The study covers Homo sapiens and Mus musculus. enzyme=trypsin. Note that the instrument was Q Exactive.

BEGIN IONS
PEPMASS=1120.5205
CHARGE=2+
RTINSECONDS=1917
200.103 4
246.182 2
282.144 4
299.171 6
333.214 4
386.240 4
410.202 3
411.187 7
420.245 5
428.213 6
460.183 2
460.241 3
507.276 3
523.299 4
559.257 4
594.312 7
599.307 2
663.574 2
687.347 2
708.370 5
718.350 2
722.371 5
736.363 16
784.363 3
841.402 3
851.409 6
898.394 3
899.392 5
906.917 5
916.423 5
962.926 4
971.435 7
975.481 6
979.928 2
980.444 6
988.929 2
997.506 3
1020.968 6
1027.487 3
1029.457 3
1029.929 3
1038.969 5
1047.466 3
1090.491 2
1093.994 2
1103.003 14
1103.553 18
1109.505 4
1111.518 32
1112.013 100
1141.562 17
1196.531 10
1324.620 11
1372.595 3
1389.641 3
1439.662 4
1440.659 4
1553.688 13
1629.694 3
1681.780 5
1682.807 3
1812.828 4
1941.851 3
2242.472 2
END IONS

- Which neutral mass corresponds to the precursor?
  Multiplying (m/z − 1.00728) by 2 gives a neutral mass of 2239.026 Da.

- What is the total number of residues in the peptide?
  Its length is 20 residues.

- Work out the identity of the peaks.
  246.182 y2 +VK | 333.214 y3 +S | 420.245 y4 +S | 507.276 y5 +S | 594.312 y6 +S | 722.371 y7 +Q | 851.409 y8 +E | 980.444 y9 +E | 1109.505 y10 +E | 1196.531 y11 +S | 1324.620 y12 +K | 1439.662 y13 +D | 1553.688 y14 +N | 1681.780 y15 +K | 841.402 y15(2+) | 1812.828 y16 +M | 906.917 y16(2+) | 1941.851 y17 +E | 971.435 y17(2+) | 1020.968 y18(2+) +V | 200.103 b2 +QA | 299.171 b3 +V | 428.213 b4 +E | 559.257 b5 +M | 687.347 b6 +K | 916.423 b8 +ND | 1389.641 b12 | 1047.466 b19(2+) | 962.926 y17-NH3(2+) | 282.144 b3-NH3 | 410.202 b4-H2O | 411.187 b4-NH3 | 784.363 b7-NH3 | 898.394 b8-H2O | 899.392 b8-NH3 | 1027.487 b9-NH3 | 1372.595 b12-NH3 | 1629.694 b14-NH3 | 988.929 b18-H2O(2+) | 1038.969 b19-NH3(2+) | 1111.518 precursor-H2O(2+) | 1112.013 precursor-NH3(2+) | 1440.659 y13 iso1

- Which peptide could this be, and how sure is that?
  QAVEMKNDKSEEEQSSSSVK
Assignment confidence: high, 99%

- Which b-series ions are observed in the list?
  b2, b3, b4, b5, b6, b8, b12 and b19.